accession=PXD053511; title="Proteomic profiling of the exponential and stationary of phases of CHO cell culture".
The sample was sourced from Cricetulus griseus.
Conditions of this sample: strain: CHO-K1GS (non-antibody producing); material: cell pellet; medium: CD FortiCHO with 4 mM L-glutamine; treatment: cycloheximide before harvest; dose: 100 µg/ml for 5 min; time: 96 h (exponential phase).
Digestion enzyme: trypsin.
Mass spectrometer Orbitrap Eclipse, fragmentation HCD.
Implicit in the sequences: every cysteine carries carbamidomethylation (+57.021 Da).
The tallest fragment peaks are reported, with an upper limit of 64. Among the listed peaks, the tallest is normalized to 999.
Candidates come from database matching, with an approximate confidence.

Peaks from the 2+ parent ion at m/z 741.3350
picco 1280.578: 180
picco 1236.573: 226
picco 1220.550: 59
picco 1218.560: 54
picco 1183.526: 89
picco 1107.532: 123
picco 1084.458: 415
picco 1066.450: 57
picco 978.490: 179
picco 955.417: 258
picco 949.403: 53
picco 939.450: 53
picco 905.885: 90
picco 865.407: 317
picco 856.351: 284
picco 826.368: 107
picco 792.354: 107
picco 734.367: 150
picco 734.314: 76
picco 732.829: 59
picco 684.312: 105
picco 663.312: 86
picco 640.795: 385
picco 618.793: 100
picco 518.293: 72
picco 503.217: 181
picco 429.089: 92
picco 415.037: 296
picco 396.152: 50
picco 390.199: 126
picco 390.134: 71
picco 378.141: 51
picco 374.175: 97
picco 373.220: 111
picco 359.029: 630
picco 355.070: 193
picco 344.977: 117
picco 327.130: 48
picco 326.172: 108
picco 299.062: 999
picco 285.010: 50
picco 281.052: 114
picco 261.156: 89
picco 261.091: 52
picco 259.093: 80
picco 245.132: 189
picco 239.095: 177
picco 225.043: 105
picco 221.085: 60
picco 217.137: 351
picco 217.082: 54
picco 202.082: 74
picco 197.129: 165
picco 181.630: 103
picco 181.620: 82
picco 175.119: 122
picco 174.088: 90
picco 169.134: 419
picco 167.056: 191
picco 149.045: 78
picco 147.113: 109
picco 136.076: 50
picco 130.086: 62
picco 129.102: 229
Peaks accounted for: 147.113: y1; 390.199: y3; 663.312: y5; 792.354: y6; 955.417: y7; 1084.458: y8; 1183.526: y9; 1280.578: y10; 640.795: y10++; 684.312: y11++; 202.082: b2; 129.102: y1-H2O; 130.086: y1-NH3; 1066.450: y8-H2O; 174.088: a2; 326.172: internal PVE; 136.076: imm(Y)
First choice: NSPVEYECINEK - firm, 99%
Modifications: only the fixed ones; Elemental formula: C62H96N16O24S; Error: +3.4 ppm; Intensity explained: 25%; Backbone bonds with an ion: 9 of 11; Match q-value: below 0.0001; Protein: Copine-3 (Cpne3, G3I9G3); Protein positions: 242-253
Another precursor seems to contribute: LMEEIMSEKENK, 2+, precursor 740.86. Ions: 245.132: b2; 261.156: y2; 374.175: b3; 503.217: b4; 518.293: y4; 734.367: y6; 865.407: y7; 978.490: y8; 1107.532: y9; 1220.550: b10; 1236.573: y10